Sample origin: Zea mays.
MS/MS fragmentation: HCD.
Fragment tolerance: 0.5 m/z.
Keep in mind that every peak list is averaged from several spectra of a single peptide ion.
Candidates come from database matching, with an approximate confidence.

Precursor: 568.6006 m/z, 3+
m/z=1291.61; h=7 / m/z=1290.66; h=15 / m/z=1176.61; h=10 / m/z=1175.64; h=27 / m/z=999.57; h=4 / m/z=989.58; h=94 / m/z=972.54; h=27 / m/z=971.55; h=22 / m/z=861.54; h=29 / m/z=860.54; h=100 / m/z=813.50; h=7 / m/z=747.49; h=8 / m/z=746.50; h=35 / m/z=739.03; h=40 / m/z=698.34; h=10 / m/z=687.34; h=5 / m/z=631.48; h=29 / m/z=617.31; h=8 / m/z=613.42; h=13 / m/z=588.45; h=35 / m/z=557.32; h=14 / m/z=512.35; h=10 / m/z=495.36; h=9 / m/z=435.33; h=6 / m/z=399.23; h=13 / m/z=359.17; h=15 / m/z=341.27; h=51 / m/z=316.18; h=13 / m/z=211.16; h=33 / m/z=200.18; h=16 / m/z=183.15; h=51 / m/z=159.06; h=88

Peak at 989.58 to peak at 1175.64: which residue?
The observed gap, 186.06, agrees with the residue mass of tryptophan (W), 186.08.

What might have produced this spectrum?
LNADDWENDENLKK
Probability correct: 0.99

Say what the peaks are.
y5 631.48; y5++ 316.18; y6 746.50; y7 860.54; y8 989.58; y8++ 495.36; y9 1175.64; y9++ 588.45; y10 1290.66; y12++ 739.03; y5-H2O 613.42; y8-H2O 971.55; y8-NH3 972.54; b2-NH3 211.16; b5-NH3 512.35; b6-NH3 698.34; a2 200.18; a6 687.34; imm(W) 159.06; y6 isotope 747.49; y7 isotope 861.54; y9 isotope 1176.61; y10 isotope 1291.61

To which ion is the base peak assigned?
That's y7 at m/z 860.54, in other words the last 7 residues (NDENLKK), charge 1+.

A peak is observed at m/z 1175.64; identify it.
You are looking at y9 at m/z 1175.64, which corresponds to the last 9 residues (WENDENLKK), charge 1+.

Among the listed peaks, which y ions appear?
y5, y6, y7, y8, y9, y10 and y12.